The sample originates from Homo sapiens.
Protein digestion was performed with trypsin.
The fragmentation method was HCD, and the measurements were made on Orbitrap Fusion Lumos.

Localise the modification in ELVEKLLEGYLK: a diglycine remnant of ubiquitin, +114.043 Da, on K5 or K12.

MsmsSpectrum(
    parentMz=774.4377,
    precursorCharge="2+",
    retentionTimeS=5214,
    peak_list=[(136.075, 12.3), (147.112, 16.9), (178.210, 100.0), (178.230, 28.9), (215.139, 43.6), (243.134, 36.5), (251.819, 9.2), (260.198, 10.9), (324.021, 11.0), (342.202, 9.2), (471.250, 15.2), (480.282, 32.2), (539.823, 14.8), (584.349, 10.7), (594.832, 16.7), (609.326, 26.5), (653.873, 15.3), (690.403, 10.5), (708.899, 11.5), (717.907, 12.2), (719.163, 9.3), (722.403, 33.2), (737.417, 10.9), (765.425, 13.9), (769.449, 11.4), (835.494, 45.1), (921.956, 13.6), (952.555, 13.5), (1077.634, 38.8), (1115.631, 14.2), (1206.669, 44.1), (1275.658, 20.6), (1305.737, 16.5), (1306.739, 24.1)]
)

Compatible with y4 at 480.282, y6 at 722.403 and y7 at 835.494: K5. Not compatible: K12. The answer is K5, corresponding to ELVEK[GG]LLEGYLK.

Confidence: 0.99
Peaks accounted for: 136.075: imm(Y), 147.112: y1, 215.139: a2, 243.134: b2, 260.198: y2, 342.202: b3, 471.250: b4, 480.282: y4, 594.832: y9-H2O²⁺, 609.326: y5, 722.403: y6, 765.425: prec-H2O²⁺, 835.494: y7, 1077.634: y8, 1206.669: y9, 1305.737: y10, 1306.739: y10 13C